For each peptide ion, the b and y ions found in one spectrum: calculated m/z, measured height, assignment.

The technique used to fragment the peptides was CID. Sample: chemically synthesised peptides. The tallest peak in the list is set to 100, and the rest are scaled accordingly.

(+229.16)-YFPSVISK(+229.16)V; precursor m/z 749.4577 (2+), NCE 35
393.234	42	b1
431.284	1	y6++
475.344	10	y2
540.302	55	b2
553.345	6	y8++
562.376	22	y3
637.355	3	b3
675.460	22	y4
690.918	56	b8++
724.387	7	b4
774.529	6	y5
823.455	12	b5
861.561	8	y6
936.539	11	b6
958.613	100	y7
1023.571	5	b7
1105.682	38	y8

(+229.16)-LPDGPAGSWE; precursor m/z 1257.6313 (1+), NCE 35
555.334	91	b3
612.355	7	b4
646.283	6	y6
703.305	17	y7
709.408	2	b5
780.445	7	b6
837.467	9	b7
915.384	100	y9
924.499	11	b8
1110.578	22	b9

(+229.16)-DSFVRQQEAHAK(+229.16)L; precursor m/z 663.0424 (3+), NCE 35
345.197	44	b1
349.232	9	y4++
384.750	6	y5++
417.737	9	b5++
432.229	9	b2
449.271	3	y6++
481.766	6	b6++
489.360	38	y2
513.301	9	y7++
545.796	9	b7++
560.397	50	y3
577.330	9	y8++
579.298	26	b3
610.317	94	b8++
645.836	91	b9++
655.381	12	y9++
678.366	15	b4
697.456	26	y4
714.365	29	b10++
749.884	21	b11++
768.493	35	y5
778.449	12	y11++
821.965	100	y12++
834.467	12	b5
897.536	9	y6
1153.653	6	y8
1219.627	3	b8
1290.664	3	b9

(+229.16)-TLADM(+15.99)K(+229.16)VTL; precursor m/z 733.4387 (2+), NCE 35
331.218	15	b1
444.302	15	b2
515.339	15	b3
567.833	15	b6++
617.367	31	b7++
630.366	100	b4
667.891	38	b8++
836.511	46	y5
1022.575	8	y7

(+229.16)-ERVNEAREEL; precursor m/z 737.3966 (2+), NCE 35
359.213	3	b1
429.238	1	b5++
515.314	7	b2
542.807	19	b7++
558.294	15	y9++
607.328	43	b8++
614.382	4	b3
617.325	50	y5
671.849	100	b9++
746.368	2	y6
857.468	38	b5
860.411	3	y7
928.505	2	b6
959.479	12	y8
1115.580	2	y9

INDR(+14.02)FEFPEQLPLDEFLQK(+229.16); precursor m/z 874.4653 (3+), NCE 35
343.161	21	b3
376.276	29	y1
382.747	1	y4++
447.268	1	y5++
468.732	3	b7++
504.334	46	y2
513.278	20	b4
561.324	2	y7++
581.780	4	b9++
609.850	40	y8++
617.418	44	y3
645.809	45	b10++
666.392	16	y9++
702.351	77	b11++
730.422	10	y10++
750.878	7	b12++
764.487	26	y4
789.389	14	b6
794.943	6	y11++
807.420	12	b13++
843.469	100	y12++
864.933	4	b14++
893.529	13	y5
917.003	6	y13++
929.455	23	b15++
936.457	33	b7
981.525	2	y14++
1002.989	47	b16++
1008.556	15	y6
1033.510	4	b8
1055.059	2	y15++
1059.531	64	b17++
1121.640	4	y7
1123.560	40	b18++
1140.117	5	y16++
1162.553	6	b9
1197.631	3	y17++
1218.693	66	y8
1290.611	9	b10
1331.777	4	y9
1403.695	33	b11

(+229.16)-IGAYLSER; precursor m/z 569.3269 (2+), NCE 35
175.119	23	y1
252.642	2	y4++
304.162	4	y2
343.254	32	b1
391.194	5	y3
400.276	10	b2
471.313	26	b3
504.278	7	y4
634.376	57	b4
667.341	14	y5
738.378	10	y6
747.460	68	b5
795.400	100	y7
834.492	37	b6
963.535	68	b7

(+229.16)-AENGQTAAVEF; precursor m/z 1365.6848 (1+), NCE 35
430.250	4	b2
544.293	6	b3
601.314	5	b4
729.373	19	b5
830.421	20	b6
901.458	44	b7
972.495	82	b8
1071.563	100	b9
1200.606	88	b10

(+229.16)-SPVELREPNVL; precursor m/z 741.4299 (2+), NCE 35
231.170	2	y2
317.202	43	b1
414.255	1	b2
442.266	8	y4
456.279	22	b6++
485.272	4	y8++
513.323	15	b3
520.801	31	b7++
569.327	2	b8++
571.309	1	y5
583.332	3	y10++
626.348	58	b9++
642.366	97	b4
675.883	61	b10++
727.410	14	y6
755.450	14	b5
840.494	100	y7
911.551	7	b6
969.536	11	y8
1040.594	10	b7
1068.605	5	y9
1165.658	97	y10
1251.689	2	b9

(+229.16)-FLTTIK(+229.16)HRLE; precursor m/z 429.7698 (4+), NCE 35
261.145	2	y2
277.656	14	y4++
304.526	8	y5+++
342.220	12	y6+++
375.903	35	y7+++
377.239	20	b1
409.585	16	y8+++
417.246	8	y3
447.280	2	y9+++
456.285	80	y5++
485.978	12	b8+++
490.323	37	b2
512.827	69	y6++
523.673	8	b9+++
554.305	37	y4
563.351	100	y7++
581.884	20	b6++
591.370	14	b3
613.875	22	y8++
692.418	20	b4

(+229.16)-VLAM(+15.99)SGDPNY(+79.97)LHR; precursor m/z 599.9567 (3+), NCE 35
175.119	2	y1
312.178	3	y2
329.239	1	b1
391.671	1	y5++
425.262	5	y3
440.197	100	y6++
442.323	3	b2
497.711	6	y7++
513.360	11	b3
526.221	4	y8++
569.737	9	y9++
643.255	5	y10++
660.395	10	b4
668.292	6	y4
678.774	1	y11++
735.316	2	y12++
747.427	2	b5
782.335	4	y5
804.449	4	b6
812.376	11	b12++
879.387	17	y6
919.476	36	b7
994.414	2	y7
1138.468	1	y9

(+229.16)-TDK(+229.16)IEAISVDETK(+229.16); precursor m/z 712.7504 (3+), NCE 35
303.687	13	y3++
331.218	4	b1
376.276	54	y1
402.255	19	b3++
410.734	4	y5++
446.245	34	b2
458.797	14	b4++
477.323	37	y2
510.792	2	y7++
523.318	98	b5++
546.311	2	y8++
558.837	83	b6++
606.366	70	y3
610.832	5	y9++
615.379	82	b7++
658.895	93	b8++
667.374	6	y10++
721.393	59	y4
765.943	100	b10++
803.503	2	b3
820.461	22	y5
830.464	41	b11++
846.003	57	y11++
880.988	17	b12++
903.517	8	y12++
907.493	72	y6
916.587	1	b4
1020.577	17	y7
1045.629	4	b5
1091.615	22	y8
1116.667	2	b6
1220.657	5	y9
1229.751	6	b7
1316.783	2	b8
1333.741	2	y10

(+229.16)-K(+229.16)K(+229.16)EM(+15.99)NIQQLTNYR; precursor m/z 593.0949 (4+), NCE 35
358.581	19	b3+++
445.607	38	b5+++
461.741	38	y7++
483.302	62	b6+++
525.988	100	b7+++
553.273	50	y4
568.674	94	b8+++
606.369	19	b9+++
640.051	6	b10+++
666.357	44	y5
667.907	25	b5++
678.066	25	b11+++
724.449	12	b6++
732.420	12	b12+++
788.478	12	b7++
794.416	56	y6
852.508	12	b8++
922.474	31	y7

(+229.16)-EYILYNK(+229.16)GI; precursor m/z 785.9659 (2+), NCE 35
330.716	12	y4++
359.213	33	b1
522.276	58	b2
525.331	2	y7++
546.381	16	y3
606.863	17	y8++
635.360	75	b3
660.424	40	y4
691.908	88	b7++
720.419	100	b8++
748.444	64	b4
823.488	60	y5
911.508	22	b5
936.572	69	y6
1025.551	15	b6
1049.656	29	y7
1212.719	31	y8